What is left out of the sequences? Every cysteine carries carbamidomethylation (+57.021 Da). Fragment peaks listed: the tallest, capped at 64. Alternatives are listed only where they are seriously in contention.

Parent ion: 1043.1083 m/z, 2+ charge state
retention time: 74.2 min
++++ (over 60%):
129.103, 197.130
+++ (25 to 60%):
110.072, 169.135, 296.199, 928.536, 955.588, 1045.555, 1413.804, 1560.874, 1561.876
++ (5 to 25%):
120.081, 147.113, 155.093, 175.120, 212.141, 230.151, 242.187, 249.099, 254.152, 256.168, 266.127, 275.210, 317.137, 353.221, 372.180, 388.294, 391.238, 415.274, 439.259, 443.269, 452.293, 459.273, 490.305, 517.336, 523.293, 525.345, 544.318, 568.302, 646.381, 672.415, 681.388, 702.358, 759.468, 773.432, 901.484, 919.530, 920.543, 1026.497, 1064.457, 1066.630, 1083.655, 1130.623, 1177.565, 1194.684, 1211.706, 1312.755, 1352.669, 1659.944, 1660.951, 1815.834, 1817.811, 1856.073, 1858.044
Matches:
1) TKPVVFTTQQPVIEELKK - 99%
Molecular formula: C96H161N23O28
Calculated monoisotopic mass: 2084.1881 Da
Precursor error: +6.7 ppm
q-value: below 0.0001
Protein: Mitochondrial 54S ribosomal protein MRPL1 (CAALFM_C500030WA, A0A1D8PMT8)
Protein's organism: Candida albicans
Neutral mass: 2084.202 Da
Order not shown by the fragments: T1-K2, P3-V4, P11-V12
What each peak is: y1 147.113, y2 275.210, y3 388.294, y4 517.336, y5 646.381, y6 759.468, y8 955.588, y9 1083.655, y10 1211.706, y11 1312.755, y12 1413.804, y13 1560.874, y14 1659.944, y16 1856.073, y16++ 928.536, b2 230.151, b5 525.345, b6 672.415, b10 1130.623, y1-H2O 129.103, y9-NH3 1066.630, y10-NH3 1194.684, y16-H2O++ 919.530, b2-H2O 212.141, internal-PVV 296.199, internal-IEE 372.180, internal-PVIE 439.259, internal-PVVF 443.269, internal-PVVFT 544.318, internal-PVIEE 568.302, internal-PVIEEL 681.388, F immonium 120.081, y13 isotope 1561.876, y14 isotope 1660.951

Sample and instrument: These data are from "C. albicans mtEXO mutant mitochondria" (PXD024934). The sample was prepared from Candida albicans. Recorded for this sample: material: isolated mitochondria; extract: FASP trypsin digest. Cleaved with trypsin. The fragmentation method was HCD, and the measurements were made on LTQ Orbitrap Elite.